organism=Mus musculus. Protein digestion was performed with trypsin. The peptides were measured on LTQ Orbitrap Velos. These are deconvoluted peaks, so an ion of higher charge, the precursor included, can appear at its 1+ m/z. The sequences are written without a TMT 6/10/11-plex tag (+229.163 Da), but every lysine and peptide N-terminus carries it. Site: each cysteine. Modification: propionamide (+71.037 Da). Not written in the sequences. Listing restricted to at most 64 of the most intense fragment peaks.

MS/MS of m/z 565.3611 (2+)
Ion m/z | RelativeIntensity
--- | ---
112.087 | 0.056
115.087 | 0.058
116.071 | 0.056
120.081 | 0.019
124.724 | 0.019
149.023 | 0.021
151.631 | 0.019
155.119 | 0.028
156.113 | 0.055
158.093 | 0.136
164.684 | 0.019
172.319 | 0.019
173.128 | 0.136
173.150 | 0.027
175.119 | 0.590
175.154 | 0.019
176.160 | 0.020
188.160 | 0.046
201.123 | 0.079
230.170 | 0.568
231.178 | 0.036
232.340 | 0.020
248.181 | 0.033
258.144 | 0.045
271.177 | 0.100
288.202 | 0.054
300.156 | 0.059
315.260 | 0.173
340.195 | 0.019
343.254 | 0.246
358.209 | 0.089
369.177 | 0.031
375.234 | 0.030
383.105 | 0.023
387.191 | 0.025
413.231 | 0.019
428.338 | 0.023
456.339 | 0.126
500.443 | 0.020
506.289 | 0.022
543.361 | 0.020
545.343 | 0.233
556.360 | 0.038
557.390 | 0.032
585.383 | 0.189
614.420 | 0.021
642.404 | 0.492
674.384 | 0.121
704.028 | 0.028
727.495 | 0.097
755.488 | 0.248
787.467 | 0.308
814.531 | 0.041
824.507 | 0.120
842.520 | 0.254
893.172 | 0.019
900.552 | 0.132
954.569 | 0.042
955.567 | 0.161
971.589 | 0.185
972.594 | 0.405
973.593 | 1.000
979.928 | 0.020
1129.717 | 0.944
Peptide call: LLEGLSLR
ID confidence: 0.99
PTMs: only the fixed ones | Formula: C48[13C]4H93N12[15N]O14 | Precursor error: +0.6 ppm | Bond coverage: 7 of 7 | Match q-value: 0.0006 | Protein match: PDZ domain-containing protein 8 (Pdzd8, B9EJ80) | Organism: Mus musculus | Neutral mass: 1128.708 Da
Marked peaks:
112.09	immonium R-NH3
158.09	y1-NH3+
173.13	int LS-CO
175.12	y1+
201.12	int LS
230.17	whole tag
258.14	int GLS
271.18	y2-NH3+
288.20	y2+
300.16	int LEG
315.26	a1+
343.25	b1+
358.21	y3-NH3+
375.23	y3+
387.19	int EGLS
456.34	b2+
545.34	y5+
556.36	prec-H2O++
557.39	a3+
585.38	b3+
642.40	b4+
674.38	y6+
727.50	a5+
755.49	b5+
787.47	y7+
824.51	b6-H2O+
842.52	b6+
1129.72	prec+